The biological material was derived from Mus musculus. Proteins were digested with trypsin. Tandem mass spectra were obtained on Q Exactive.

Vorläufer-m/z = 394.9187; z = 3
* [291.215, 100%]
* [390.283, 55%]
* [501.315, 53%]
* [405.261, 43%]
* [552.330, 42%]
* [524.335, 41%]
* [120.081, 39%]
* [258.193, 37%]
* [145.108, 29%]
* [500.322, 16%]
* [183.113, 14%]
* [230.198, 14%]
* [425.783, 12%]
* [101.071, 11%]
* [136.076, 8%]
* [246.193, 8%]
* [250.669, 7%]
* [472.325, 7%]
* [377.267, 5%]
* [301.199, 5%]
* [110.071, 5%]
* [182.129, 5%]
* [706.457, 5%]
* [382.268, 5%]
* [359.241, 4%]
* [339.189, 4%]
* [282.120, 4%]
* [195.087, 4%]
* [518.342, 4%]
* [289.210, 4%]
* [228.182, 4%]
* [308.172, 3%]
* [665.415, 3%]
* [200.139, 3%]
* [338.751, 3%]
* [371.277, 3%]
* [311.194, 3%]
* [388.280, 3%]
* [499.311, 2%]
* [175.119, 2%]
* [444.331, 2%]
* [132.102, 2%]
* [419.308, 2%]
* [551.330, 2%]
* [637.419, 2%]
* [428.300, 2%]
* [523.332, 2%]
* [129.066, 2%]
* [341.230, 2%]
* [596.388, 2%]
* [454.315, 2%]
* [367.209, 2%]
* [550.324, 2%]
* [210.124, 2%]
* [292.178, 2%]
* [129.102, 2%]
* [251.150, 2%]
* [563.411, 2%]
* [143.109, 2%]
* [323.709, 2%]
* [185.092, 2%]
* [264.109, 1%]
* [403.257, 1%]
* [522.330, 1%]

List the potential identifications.
  [iTRAQ4plex]-LFFLQVK[iTRAQ4plex] [99%]

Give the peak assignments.
291.22 (y1), 390.28 (y2), 501.32 (y3-NH3), 405.26 (b2), 552.33 (b3), 524.34 (a3), 120.08 (Imm-F), 258.19 (b1), 145.11 (cleaved tag), 230.20 (a1), 101.07 (Imm-Q), 377.27 (a2), 518.34 (y3), 665.42 (b4), 637.42 (a4)

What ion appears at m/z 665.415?
m/z 665.415 is due to b4, that is, the first 4 residues (LFFL), charge 1+.

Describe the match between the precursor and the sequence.
Against the calculated m/z of 394.9211, the error is -6.2 ppm.

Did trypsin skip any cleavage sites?
No missed sites.